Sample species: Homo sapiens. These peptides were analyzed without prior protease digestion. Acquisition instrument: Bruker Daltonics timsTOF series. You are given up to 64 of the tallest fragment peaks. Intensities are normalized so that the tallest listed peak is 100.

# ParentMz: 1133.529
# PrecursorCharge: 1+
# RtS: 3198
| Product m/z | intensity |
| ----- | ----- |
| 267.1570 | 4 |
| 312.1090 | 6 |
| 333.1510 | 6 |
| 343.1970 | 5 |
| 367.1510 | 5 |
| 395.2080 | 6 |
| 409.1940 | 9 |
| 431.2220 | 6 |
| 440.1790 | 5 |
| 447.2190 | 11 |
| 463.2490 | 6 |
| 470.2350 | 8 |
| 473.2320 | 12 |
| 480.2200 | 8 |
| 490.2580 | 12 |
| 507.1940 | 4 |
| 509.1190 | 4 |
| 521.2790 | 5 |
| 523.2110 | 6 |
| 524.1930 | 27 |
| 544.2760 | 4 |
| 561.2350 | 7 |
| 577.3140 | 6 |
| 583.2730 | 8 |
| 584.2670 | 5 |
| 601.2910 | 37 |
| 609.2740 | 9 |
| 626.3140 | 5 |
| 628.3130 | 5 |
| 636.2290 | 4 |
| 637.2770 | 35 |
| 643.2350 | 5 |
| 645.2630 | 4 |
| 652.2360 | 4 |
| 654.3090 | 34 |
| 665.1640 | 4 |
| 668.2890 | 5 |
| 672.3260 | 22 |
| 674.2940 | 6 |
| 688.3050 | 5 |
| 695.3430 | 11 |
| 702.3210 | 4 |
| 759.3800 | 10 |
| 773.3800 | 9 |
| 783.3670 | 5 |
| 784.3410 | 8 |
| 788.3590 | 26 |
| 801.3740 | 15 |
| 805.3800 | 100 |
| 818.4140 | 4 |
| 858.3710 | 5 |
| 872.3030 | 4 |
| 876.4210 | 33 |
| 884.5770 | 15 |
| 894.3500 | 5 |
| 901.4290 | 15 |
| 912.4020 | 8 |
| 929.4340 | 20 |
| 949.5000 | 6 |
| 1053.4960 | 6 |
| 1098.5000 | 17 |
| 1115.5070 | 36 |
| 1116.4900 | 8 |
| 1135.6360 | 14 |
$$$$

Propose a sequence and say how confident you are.
QEAPDLFQW
ID confidence: 99%

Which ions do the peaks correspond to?
805.3800 → y6
601.2910 → internal PDLFQ
1115.5070 → precursor-H2O
637.2770 → b6-NH3
654.3090 → b6
876.4210 → y7
524.1930 → b5-NH3
788.3590 → y6-NH3
929.4340 → b8
801.3740 → b7
901.4290 → a8
473.2320 → internal PDLF
773.3800 → a7
1116.4900 → precursor-NH3
912.4020 → b8-NH3
784.3410 → b7-NH3
480.2200 → y3
333.1510 → y2
523.2110 → b5-H2O
783.3670 → b7-H2O
626.3140 → a6

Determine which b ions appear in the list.
b6, b7 and b8.

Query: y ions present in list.
y2, y3, y6 and y7.